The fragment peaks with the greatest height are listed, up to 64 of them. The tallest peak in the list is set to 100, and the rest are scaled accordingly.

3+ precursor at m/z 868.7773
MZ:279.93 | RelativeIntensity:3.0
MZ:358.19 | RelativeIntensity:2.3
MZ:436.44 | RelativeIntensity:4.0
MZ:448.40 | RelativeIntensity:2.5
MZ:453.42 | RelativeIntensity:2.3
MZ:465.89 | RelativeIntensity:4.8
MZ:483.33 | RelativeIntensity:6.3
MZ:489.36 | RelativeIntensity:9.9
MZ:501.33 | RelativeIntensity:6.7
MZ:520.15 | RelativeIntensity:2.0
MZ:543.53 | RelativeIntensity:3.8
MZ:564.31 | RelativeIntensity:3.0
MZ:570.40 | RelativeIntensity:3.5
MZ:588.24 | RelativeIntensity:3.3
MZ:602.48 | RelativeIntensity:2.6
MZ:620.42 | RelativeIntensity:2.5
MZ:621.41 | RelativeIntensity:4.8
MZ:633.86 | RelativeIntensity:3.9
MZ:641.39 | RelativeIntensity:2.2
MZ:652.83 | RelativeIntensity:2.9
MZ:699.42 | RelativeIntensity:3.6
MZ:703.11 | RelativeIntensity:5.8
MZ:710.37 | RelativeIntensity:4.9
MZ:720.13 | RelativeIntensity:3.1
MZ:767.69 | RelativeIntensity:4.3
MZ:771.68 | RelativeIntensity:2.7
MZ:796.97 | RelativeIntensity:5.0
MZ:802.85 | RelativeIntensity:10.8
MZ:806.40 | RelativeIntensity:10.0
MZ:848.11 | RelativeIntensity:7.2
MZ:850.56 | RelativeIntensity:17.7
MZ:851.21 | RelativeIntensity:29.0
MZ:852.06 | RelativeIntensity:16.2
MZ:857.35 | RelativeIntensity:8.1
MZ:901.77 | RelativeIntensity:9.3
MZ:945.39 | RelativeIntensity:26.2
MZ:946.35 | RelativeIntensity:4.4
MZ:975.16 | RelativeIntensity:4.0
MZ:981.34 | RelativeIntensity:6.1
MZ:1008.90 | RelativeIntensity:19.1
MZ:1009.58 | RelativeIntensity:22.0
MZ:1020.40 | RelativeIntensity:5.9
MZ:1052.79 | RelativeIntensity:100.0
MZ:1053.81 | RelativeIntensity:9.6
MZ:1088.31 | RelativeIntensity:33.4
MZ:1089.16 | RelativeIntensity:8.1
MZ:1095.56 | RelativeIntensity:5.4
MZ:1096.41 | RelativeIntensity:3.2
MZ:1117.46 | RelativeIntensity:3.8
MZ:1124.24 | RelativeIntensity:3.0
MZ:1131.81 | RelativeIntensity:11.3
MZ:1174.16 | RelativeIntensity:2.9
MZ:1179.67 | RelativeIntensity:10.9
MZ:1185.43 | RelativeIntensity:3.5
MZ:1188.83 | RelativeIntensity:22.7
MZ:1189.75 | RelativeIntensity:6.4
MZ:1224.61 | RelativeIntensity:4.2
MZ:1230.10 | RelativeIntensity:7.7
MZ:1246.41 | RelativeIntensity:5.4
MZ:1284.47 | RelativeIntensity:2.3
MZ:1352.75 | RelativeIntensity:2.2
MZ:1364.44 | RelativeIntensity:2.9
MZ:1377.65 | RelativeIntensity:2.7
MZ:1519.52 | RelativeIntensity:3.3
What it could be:
#1 LDNSASGASVVAIDNKIEQAM[Oxidation]DLVK, probability 99%
Mods: oxidation on M21 | Calculated mass: 2603.3112 Da | Precursor error: -0.5 ppm | Intensity explained: 49% | Cleavages seen: 12 of 24 | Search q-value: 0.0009 | Protein: TSC22 domain family protein 3 (TSC22D3, Q99576) | Protein positions: 38-62 | Neutral mass: 2603.310 Da | Stretches of unproven order: G7-A8, A12-I13, N15-A20, M21-K25
Ion assignments: y5 (621.41); y11++ (652.83); y12++ (710.37); y14++ (802.85); y16++ (901.77); y17++ (945.39); y19++ (1008.90); y20++ (1052.79); y21++ (1088.31); y22++ (1131.81); y23++ (1188.83); y24++ (1246.41); b5 (501.33); b6 (588.24); b13 (1185.43); y23-H2O++ (1179.67)

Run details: The biological source of the sample is Homo sapiens. CHAPS lysis, anti-NRBP1/2 or IgG immunoprecipitation on Protein G Dynabeads, 4–12% Bis-Tris gel, in-gel trypsin digestion; nanoLC C18 on LTQ Orbitrap XL (TOP5) or Orbitrap Elite (TOP25), data-dependent acquisition. Conditions of this sample: strain: MCF-7; material: cells; extract: immunoprecipitate, in-gel trypsin digest. Cleaved with trypsin. Fragment masses are of low resolution, good to about 0.5 m/z.